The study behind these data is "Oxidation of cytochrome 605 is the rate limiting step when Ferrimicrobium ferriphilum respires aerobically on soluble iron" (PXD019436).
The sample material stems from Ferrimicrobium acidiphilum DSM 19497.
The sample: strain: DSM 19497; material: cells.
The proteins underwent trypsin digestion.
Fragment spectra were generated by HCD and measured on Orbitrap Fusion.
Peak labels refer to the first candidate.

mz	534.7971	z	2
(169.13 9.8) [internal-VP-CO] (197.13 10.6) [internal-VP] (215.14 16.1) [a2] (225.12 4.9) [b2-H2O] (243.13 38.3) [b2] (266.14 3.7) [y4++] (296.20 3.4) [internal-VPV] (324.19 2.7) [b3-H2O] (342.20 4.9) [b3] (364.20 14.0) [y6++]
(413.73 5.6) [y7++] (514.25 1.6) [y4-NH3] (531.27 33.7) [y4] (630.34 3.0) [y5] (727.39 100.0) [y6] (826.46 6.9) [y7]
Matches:
1) ELVPVPMQR (confidence 0.99)
Elemental formula: C47H81N13O13S
Bond coverage: 4 of 8
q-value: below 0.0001
Source protein: cysteine-S-conjugate beta-lyase (patB, A0A0D8FX10)
Protein's organism: Ferrimicrobium acidiphilum
Neutral mass: 1067.580 Da